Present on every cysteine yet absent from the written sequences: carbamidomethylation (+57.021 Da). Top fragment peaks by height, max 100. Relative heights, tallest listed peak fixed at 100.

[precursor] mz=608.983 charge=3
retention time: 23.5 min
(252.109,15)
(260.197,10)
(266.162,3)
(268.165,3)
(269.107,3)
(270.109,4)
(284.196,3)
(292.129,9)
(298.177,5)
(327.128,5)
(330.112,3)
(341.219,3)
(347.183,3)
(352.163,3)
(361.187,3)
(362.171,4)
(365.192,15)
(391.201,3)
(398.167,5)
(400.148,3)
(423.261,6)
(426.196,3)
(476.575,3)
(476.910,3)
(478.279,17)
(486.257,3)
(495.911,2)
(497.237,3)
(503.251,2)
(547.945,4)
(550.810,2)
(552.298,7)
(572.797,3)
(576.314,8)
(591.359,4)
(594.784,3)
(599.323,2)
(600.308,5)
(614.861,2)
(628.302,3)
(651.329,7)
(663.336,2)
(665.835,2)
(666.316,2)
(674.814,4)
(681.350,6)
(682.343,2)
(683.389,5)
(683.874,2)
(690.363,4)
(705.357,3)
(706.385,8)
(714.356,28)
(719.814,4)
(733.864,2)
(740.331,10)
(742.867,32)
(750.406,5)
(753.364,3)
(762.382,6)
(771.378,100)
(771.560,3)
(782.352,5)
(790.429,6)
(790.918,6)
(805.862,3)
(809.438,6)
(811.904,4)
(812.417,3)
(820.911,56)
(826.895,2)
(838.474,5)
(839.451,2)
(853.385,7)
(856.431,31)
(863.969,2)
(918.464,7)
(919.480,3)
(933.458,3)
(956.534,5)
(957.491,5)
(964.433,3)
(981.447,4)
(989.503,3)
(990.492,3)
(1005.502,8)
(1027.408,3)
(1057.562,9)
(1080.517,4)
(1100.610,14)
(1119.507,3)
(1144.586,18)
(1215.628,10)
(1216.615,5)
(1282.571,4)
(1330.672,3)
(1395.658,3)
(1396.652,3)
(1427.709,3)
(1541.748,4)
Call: IAVGGPDASTFKEEYLK, firm, 99%
PTMs: none
Formula: C83H129N19O27
Calculated monoisotopic mass: 1823.9305 Da
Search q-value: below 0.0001
From protein: Radical SAM domain protein (MXAN_4603, Q1D3K2)
Position in protein: 222-238
Organism: Myxococcus xanthus
Observed mass: 1823.927 Da
Residues the ladder does not order: T10-F11, L16-K17
Fragment ions: 260.197 y2, 270.109 internal GPD, 284.196 b3, 327.128 internal GGPD, 341.219 b4, 423.261 y3, 552.298 y4, 572.797 b12++, 663.336 b8-H2O, 665.835 y11++, 681.350 b8, 705.357 y12-H2O++, 714.356 y12++, 733.864 y13-H2O++, 742.867 y13++, 762.382 y14-H2O++, 771.378 y14++, 809.438 y6, 811.904 y15-H2O++, 820.911 y15++, 856.431 y16++, 1057.562 y8, 1144.586 b12, 1215.628 y10, 1330.672 y11, 1427.709 y12, 1541.748 y14
Likely also present: PLSPDPYSALR [z=2] - 298.177 b3, 706.385 y6, 918.464 y8, 1005.502 y9

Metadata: The sample under study is from Myxococcus xanthus DK 1622. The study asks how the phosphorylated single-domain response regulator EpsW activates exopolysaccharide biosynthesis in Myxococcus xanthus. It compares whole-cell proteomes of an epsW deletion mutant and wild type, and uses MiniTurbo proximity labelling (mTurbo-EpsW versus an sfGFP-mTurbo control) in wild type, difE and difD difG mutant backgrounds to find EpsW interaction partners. Sample conditions: strain: DK1622 background; material: cells. The peptides result from digestion with trypsin. Fragmentation: HCD; instrument: Orbitrap Exploris 480.